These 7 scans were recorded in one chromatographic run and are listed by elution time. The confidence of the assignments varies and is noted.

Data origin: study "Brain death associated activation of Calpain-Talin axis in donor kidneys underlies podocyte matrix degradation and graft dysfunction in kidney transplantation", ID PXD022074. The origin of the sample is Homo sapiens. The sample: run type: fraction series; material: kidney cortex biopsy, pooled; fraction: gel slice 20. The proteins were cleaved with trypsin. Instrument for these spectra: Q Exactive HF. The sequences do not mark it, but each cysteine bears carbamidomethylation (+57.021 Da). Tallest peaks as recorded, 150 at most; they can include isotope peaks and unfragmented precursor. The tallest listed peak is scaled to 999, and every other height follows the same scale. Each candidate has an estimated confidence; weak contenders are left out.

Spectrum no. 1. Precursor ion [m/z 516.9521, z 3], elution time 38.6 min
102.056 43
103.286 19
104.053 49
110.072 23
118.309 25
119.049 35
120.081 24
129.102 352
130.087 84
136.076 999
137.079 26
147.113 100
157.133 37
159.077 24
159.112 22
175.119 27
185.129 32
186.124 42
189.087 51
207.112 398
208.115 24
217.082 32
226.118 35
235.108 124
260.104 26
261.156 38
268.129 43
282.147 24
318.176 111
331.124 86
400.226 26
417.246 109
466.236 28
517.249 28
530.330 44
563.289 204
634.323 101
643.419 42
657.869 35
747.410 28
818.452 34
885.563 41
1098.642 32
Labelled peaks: y1+ +K 147.113; y2+ +N 261.156; y3+ +G 318.176; y4+ +V 417.246; y5+ +L 530.330; y6+ +L 643.419; y8+ +NK 885.563; y12++ 657.869; b2+ +YA 235.108; y1-H2O+ 129.102; y1-NH3+ 130.087; y4-NH3+ 400.226; a2+ 207.112; int(AS) 159.077; int(SE-CO) 189.087; int(SE) 217.082; int(SEN) 331.124; Imm-E 102.056; Imm-Y 136.076; Imm-Y M+1 137.079; a2+ M+1 208.115
Candidate sequences:
#1 YASENVNKLLVGNK - 0.99

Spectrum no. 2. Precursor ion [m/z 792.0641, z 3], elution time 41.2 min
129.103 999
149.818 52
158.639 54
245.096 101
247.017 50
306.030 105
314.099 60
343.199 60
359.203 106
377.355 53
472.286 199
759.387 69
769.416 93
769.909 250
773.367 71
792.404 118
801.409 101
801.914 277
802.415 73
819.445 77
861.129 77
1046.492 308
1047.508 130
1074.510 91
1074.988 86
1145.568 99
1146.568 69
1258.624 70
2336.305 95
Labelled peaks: y3+ +PSR 359.203; y4+ +L 472.286; y9+ 1046.492; y10+ +V 1145.568; y14++ 801.409; b3+ +VKD 343.199; b7+ 773.367; y10+ M+1 1146.568
Candidate sequences:
#1 VKDSEDVPM[Oxidation]VLVGNKCDLPSR - 0.90

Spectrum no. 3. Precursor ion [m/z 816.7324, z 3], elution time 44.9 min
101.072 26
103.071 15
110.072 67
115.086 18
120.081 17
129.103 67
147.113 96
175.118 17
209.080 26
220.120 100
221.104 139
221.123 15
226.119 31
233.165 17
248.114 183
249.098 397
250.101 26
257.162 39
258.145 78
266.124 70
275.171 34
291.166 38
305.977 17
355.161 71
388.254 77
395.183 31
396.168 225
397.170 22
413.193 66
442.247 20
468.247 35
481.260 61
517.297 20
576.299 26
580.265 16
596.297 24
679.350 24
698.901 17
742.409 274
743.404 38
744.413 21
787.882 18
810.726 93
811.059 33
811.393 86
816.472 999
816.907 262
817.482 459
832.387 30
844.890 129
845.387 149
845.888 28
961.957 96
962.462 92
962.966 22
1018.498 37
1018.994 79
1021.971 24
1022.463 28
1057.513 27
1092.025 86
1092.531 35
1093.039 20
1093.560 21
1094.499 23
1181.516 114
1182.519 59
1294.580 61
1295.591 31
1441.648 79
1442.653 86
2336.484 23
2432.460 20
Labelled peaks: y1+ +K 147.113; y2+ +Q 275.171; y3+ +L 388.254; y4+ +E 517.297; y6+ +PQ 742.409; y12++ 679.350; y17++ 961.957; y18++ +I 1018.498; y19++ +F 1092.025; b2+ +QH 266.124; b3+ +F 413.193; y1-H2O+ 129.103; y2-H2O+ 257.162; y2-NH3+ 258.145; b2-H2O+ 248.114; b2-NH3+ 249.098; b3-H2O+ 395.183; b3-NH3+ 396.168; b15-H2O++ 844.890; b18-H2O++ 1021.971; a1+ 101.072; precursor-H2O+++ 810.726; int(PQ) 226.119; int(PQE) 355.161; int(PQEL) 468.247; Imm-H 110.072; Imm-F 120.081; b2-NH3+ M+1 250.101; b3-NH3+ M+1 397.170; precursor-H2O+++ M+1 811.059; precursor-H2O+++ M+2 811.393; b15-H2O++ M+1 845.387; b15-H2O++ M+2 845.888; y17++ M+1 962.462; y17++ M+2 962.966; y18++ M+1 1018.994; b18-H2O++ M+1 1022.463; y19++ M+1 1092.531; y19++ M+2 1093.039
Candidate sequences:
#1 QHFISFDTDRSGTVDPQELQK - 0.90

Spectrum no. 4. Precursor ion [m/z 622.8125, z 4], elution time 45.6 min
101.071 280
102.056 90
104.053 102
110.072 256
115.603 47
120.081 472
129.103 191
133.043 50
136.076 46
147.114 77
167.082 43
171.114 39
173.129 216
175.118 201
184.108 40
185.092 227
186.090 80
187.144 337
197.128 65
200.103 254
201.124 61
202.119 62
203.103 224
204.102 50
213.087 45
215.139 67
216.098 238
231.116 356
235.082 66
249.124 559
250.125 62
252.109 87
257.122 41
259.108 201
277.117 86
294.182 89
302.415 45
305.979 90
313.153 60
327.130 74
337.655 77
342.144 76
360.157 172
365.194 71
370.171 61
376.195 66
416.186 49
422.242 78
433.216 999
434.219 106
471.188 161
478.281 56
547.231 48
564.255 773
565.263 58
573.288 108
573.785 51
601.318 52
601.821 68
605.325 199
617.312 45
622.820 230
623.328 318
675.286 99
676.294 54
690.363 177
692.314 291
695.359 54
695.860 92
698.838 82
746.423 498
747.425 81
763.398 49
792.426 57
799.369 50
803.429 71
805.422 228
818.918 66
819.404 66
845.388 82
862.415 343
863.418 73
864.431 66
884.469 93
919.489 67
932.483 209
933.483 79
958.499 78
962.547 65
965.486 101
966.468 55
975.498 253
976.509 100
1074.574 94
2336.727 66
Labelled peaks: y1+ +R 175.118; y3+ +SN 376.195; y4+ +G 433.216; y5+ +M 564.255; y6+ +Q 692.314; y8+ +GL 862.415; y9+ +I 975.498; y10+ +V 1074.574; y14++ 763.398; b2+ +EF 277.117; y4-NH3+ 416.186; y5-NH3+ 547.231; y6-NH3+ 675.286; y6-H2O++ 337.655; y8-NH3+ 845.388; y13-NH3++ 690.363; y15-NH3++ 818.918; b2-H2O+ 259.108; b3-H2O+ 360.157; b12-H2O++ 698.838; a1+ 102.056; a2+ 249.124; int(IG) 171.114; int(SQ) 216.098; Imm-Q 101.071; Imm-M 104.053; Imm-H 110.072; Imm-F 120.081; a2+ M+1 250.125; y4+ M+1 434.219; y5+ M+1 565.263; y6-NH3+ M+1 676.294; y8+ M+1 863.418; y9+ M+1 976.509
Candidate sequences:
#1 EFTESQLQEGKHVIGLQMGSNR - 0.90

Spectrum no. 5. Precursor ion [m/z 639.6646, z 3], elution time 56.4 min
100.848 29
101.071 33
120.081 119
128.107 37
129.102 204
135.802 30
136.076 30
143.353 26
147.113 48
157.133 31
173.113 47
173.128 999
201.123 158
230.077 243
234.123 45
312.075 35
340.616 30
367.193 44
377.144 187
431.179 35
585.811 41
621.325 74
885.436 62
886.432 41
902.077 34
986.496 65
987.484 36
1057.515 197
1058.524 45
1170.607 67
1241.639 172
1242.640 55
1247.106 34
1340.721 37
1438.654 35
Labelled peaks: y1+ +K 147.113; y3+ +GY 367.193; y8+ 885.436; y9+ +T 986.496; y10+ +A 1057.515; y11+ +L 1170.607; y11++ 585.811; y12+ +A 1241.639; y12++ 621.325; y13+ +V 1340.721; b2+ +TV 201.123; y1-H2O+ 129.102; a2+ 173.128; int(DN) 230.077; int(DNF) 377.144; Imm-F 120.081; Imm-Y 136.076; y8+ M+1 886.432; y10+ M+1 1058.524; y12+ M+1 1242.640
Candidate sequences:
#1 TVDNFVALATGEKGFGYK - 0.99

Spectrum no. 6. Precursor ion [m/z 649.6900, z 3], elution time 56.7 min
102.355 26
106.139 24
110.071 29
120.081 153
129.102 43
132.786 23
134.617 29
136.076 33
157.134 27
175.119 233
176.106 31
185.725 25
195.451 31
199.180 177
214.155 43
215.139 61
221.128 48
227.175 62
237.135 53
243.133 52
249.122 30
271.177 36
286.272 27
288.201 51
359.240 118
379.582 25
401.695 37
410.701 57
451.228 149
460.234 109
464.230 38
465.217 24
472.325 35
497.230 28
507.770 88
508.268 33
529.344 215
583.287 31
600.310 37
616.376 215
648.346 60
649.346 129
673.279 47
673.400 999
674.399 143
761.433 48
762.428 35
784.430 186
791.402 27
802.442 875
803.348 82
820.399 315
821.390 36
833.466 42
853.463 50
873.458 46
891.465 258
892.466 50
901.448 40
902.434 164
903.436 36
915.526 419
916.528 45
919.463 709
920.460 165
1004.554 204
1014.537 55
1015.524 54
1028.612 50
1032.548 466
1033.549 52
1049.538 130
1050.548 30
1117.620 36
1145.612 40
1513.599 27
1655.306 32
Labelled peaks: y1+ +R 175.119; y2+ +L 288.201; y3+ +A 359.240; y4+ +L 472.325; y5+ +G 529.344; y6+ +S 616.376; y7+ +G 673.400; y8+ +E 802.442; y9+ +L 915.526; y10+ +L 1028.612; y16++ 853.463; b5+ 600.310; b7+ +YG 820.399; b7++ 410.701; b8+ +V 919.463; b8++ 460.234; b9+ +L 1032.548; y2-NH3+ 271.177; y8-H2O+ 784.430; b5-NH3+ 583.287; b7-H2O++ 401.695; b8-H2O+ 901.448; b8-NH3+ 902.434; b8-H2O++ 451.228; b9-H2O+ 1014.537; b9-NH3+ 1015.524; b9-H2O++ 507.770; a2+ 214.155; a8+ 891.465; a9+ 1004.554; int(LL-CO) 199.180; int(LE-CO) 215.139; int(LL) 227.175; int(LE) 243.133; Imm-Y 136.076; b9-H2O++ M+1 508.268; y7+ M+1 674.399; a8+ M+1 892.466; b8-NH3+ M+1 903.436; y9+ M+1 916.528; b8+ M+1 920.460; b9+ M+1 1033.549
Candidate sequences:
#1 QISRDYGVLLEGSGLALR - 0.90

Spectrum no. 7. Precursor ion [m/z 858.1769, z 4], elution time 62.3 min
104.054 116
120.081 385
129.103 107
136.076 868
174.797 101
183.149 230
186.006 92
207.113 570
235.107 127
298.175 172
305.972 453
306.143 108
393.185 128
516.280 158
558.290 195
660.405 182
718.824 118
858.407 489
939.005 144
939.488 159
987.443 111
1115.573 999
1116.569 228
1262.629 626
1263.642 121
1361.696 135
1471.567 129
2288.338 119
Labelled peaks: y6+ 660.405; y10+ 1115.573; y10++ 558.290; y11+ +F 1262.629; y12+ +V 1361.696; y17++ 939.005; b2+ +YA 235.107; y1-H2O+ 129.103; b15-H2O++ 718.824; a2+ 207.113; int(TVP) 298.175; int(SFA) 306.143; int(PISFA) 516.280; Imm-M 104.054; Imm-F 120.081; Imm-Y 136.076; y10+ M+1 1116.569; y11+ M+1 1263.642
Candidate sequences:
#1 YAGGTNDKGIGMGMTVPISFAVFPNEDGSLQKK - 0.60
#2 something unlisted - 0.40